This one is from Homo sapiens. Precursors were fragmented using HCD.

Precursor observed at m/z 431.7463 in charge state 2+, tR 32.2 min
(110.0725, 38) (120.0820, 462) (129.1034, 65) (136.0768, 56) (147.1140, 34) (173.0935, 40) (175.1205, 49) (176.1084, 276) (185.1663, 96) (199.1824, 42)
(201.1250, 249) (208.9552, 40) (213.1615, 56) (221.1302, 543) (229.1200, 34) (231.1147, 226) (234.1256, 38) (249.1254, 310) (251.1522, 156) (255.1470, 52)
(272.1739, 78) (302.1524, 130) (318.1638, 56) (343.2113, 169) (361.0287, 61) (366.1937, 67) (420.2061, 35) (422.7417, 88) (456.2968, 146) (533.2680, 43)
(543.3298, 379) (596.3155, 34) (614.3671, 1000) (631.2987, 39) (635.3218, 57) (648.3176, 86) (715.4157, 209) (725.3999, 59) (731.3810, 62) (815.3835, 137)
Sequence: FTASLAPR
Confidence in the match: very high, 99%
PTMs: none
Formula: C39H63N11O11
Calculated mass: 861.4709 Da
Precursor error: +8.3 ppm
Bonds covered: 7 of 7
Stretches of unproven order: none
Peaks accounted for: 175.1205 is y1+ +R, 272.1739 is y2+ +P, 343.2113 is y3+ +A, 456.2968 is y4+ +L, 543.3298 is y5+ +S, 614.3671 is y6+ +A, 715.4157 is y7+ +T, 249.1254 is b2+ +FT, 255.1470 is y2-NH3+, 231.1147 is b2-H2O+, 302.1524 is b3-H2O+, 221.1302 is a2+, 422.7417 is precursor-H2O++, 173.0935 is TA internal, 201.1250 is SL internal, 120.0820 is imm F